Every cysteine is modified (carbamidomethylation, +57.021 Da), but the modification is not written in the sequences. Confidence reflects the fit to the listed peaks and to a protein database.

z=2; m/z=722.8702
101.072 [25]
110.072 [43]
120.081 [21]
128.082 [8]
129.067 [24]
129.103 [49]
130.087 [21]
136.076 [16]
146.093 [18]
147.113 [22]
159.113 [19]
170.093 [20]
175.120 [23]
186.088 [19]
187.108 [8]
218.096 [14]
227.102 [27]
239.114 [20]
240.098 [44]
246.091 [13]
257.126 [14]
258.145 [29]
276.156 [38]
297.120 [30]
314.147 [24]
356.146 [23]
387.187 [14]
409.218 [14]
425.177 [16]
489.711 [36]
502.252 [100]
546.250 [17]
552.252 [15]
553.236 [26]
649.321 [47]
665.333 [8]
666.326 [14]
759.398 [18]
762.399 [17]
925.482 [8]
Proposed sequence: QQGQQIIFPEEK (very likely)
Mods: none
Molecular formula: C64H101N17O21
Calculated mass: 1443.7358 Da
Precursor error: -6.9 ppm
Share of listed intensity explained: 69%
Taxon: Neurospora crassa
Observed mass: 1443.726 Da
Labelled peaks: 101.072 (a(1)) | 120.081 (F immonium) | 129.103 (y(1)-H2O) | 130.087 (y(1)-NH3) | 147.113 (y(1)) | 186.088 (int QG) | 227.102 (int PE) | 239.114 (b(2)-H2O) | 240.098 (b(2)-NH3) | 257.126 (b(2)) | 258.145 (y(2)-H2O) | 276.156 (y(2)) | 297.120 (b(3)-NH3) | 314.147 (b(3)) | 356.146 (int PEE) | 387.187 (y(3)-H2O) | 425.177 (b(4)-NH3) | 502.252 (y(4)) | 552.252 (b(5)-H2O) | 553.236 (b(5)-NH3) | 649.321 (y(5)) | 665.333 (b(6)-H2O) | 666.326 (b(6)-NH3) | 762.399 (y(6))

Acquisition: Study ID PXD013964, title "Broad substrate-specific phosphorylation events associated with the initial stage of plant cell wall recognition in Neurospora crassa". Species sampled: Neurospora crassa. Sample details: strain: FGSC 2489; genotype: wild type; medium: Vogel's salts, pre-grown on 2% sucrose; treatment: D-xylose; dose: 2 mM; time: 2 minute. Digest: trypsin. MS used: Q Exactive.